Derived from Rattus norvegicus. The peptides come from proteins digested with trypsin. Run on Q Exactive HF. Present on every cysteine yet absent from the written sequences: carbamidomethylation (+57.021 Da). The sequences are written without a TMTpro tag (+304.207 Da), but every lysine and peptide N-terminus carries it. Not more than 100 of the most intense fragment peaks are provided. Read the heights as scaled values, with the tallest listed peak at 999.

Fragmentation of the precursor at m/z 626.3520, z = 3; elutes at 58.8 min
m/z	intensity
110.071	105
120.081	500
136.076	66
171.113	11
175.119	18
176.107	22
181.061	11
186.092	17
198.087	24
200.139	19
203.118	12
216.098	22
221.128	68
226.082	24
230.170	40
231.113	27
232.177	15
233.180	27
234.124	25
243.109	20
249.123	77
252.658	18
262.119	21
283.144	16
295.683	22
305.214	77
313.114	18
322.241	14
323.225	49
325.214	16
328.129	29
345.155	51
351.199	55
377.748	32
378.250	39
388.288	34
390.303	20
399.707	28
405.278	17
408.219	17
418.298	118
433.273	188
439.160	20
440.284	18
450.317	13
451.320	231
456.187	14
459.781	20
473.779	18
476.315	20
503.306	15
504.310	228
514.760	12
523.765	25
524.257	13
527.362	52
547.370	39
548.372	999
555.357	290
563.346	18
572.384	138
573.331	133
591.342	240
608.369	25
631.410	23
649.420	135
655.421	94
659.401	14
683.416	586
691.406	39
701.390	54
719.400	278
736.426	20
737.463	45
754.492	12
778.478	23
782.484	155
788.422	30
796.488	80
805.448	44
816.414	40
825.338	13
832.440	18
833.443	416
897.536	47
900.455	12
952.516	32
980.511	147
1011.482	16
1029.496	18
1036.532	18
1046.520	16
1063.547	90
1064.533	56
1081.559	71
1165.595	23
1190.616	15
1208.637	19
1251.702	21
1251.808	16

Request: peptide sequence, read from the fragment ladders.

For precursor m/z 626.3520 and charge 3+: neutral mass 1876.034 Da.

y ladder as read from the C-terminus, with water plus a proton (19.018) as the base:
y1 451.320: +432.302 = K(+304.21)
y2 548.372: +97.052 = P
y3 649.420: +101.048 = T
y4 796.488: +147.068 = F
y5 897.536: +101.048 = T
What is left from the last y ion to MH+: 979.51 = a gap of unknown composition

Here is the b series, read from the N-terminus and starting from a proton (1.007):
b1 433.273: +432.266 = Q with the terminal +304.21
b2 504.310: +71.037 = A
b3 591.342: +87.032 = S
b4 719.400: +128.058 = Q
b5 833.443: +114.043 = N
b6 980.511: +147.068 = F
b7 1081.559: +101.048 = T

The peptide comes out as QASQNFTFTPK, calculated mass 1876.034 Da.

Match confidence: 99%
Matched peaks:
- 451.320: y1
- 548.372: y2
- 649.420: y3
- 325.214: y3^2
- 796.488: y4
- 897.536: y5
- 433.273: b1
- 504.310: b2
- 591.342: b3
- 719.400: b4
- 833.443: b5
- 980.511: b6
- 1081.559: b7
- 631.410: y3-H2O
- 778.478: y4-H2O
- 573.331: b3-H2O
- 701.390: b4-H2O
- 816.414: b5-NH3
- 1063.547: b7-H2O
- 1064.533: b7-NH3
- 405.278: a1
- 476.315: a2
- 563.346: a3
- 691.406: a4
- 805.448: a5
- 952.516: a6
- 198.087: SQ-H2O internal
- 216.098: SQ internal
- 221.128: FT-CO internal
- 231.113: FT-H2O internal
- 234.124: NF-CO internal
- 243.109: QN internal
- 249.123: FT internal
- 262.119: NF internal
- 120.081: imm. F
- 305.214: cleaved tag